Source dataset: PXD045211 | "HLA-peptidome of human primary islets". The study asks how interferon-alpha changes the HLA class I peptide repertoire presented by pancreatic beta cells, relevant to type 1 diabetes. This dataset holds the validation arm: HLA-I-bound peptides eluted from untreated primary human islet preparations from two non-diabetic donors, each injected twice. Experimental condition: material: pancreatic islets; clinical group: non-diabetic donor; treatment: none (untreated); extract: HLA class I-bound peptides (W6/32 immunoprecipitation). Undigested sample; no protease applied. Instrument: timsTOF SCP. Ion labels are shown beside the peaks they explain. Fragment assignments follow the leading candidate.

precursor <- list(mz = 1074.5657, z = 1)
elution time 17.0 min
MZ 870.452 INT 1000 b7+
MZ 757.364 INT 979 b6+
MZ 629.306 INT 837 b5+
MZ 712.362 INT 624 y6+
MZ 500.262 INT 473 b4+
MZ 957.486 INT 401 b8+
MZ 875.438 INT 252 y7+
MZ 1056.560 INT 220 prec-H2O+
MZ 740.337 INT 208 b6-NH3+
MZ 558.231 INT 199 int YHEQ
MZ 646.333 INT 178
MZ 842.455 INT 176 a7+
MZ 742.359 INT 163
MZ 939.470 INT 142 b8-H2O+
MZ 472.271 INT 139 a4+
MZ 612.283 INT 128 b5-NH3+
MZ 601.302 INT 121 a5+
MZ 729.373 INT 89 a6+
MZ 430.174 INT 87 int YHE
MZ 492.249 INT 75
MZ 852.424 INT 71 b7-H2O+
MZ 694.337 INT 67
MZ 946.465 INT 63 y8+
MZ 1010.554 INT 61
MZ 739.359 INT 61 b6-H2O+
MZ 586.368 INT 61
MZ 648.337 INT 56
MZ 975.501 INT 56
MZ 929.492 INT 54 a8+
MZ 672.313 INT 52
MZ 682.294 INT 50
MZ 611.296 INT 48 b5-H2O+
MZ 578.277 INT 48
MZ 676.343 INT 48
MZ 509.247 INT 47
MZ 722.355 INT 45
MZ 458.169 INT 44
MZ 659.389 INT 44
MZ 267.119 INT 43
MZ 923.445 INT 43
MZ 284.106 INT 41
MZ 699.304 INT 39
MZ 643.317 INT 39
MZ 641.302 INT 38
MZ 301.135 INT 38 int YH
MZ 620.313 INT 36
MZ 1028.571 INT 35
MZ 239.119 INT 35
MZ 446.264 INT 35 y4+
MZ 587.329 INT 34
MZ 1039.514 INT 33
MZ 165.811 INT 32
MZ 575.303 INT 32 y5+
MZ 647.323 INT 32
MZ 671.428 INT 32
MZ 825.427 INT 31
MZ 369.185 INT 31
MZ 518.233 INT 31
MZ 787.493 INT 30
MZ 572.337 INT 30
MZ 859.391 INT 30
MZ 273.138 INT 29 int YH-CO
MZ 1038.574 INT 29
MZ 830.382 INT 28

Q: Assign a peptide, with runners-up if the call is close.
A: KAYHEQLSV - high, 99%

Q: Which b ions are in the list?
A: b4, b5, b6, b7 and b8.